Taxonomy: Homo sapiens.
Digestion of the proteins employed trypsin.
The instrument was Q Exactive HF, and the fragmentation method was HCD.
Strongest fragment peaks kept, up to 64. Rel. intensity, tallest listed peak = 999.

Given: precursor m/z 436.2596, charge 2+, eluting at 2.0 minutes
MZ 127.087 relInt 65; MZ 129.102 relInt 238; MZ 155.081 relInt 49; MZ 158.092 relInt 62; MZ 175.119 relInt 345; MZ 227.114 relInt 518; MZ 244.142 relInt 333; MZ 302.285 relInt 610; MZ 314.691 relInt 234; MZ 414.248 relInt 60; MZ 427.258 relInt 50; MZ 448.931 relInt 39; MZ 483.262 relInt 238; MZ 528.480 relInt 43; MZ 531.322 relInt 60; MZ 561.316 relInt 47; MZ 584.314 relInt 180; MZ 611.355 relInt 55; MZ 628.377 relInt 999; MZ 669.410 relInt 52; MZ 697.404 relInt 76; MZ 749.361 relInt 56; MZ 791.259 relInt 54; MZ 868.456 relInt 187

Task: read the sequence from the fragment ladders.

From precursor m/z 436.2596 and charge 2+, the neutral mass comes to 870.505 Da.

The y ladder begins at 19.018 (water plus a proton) and is read from the C-terminus:
y1 175.119: +156.101 = R
y ion 531.322: +356.203 = an unresolved gap
y ion 628.377: +97.055 = P
From the final y ion to the whole peptide (MH+): 243.13 = maybe D + K, or R + S; order not shown

Here is the b series, read from the N-terminus and starting from a proton (1.007):
b2 244.142: +243.135 = maybe D + K, or R + S; order not shown
b ion 483.262: +239.120 = an unresolved gap
b ion 584.314: +101.052 = T
b ion 697.404: +113.090 = L/I
Between the last b ion and the whole peptide (MH+ - H2O): 156.10 = R

Joining the ladders at b 483.262 and y 531.322: 142.06 = perhaps A + A

Sequence with mass gaps: {243.135}P{142.06}TLR. Mass does not tell L from I, so L stands for either.

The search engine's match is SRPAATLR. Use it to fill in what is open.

Gap 243.135 -> SR (243.133)
Gap 142.06 -> AA (142.074)
Peptide mass: 870.504 Da (calculated).

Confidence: very strong, 99%
Assigned peaks: 158.092 [y1-NH3], 175.119 [y1], 227.114 [b2-NH3], 244.142 [b2], 314.691 [y6(2+)], 427.258 [precursor-H2O(2+)], 483.262 [b5], 531.322 [y5], 584.314 [b6], 611.355 [y6-NH3], 628.377 [y6], 697.404 [b7]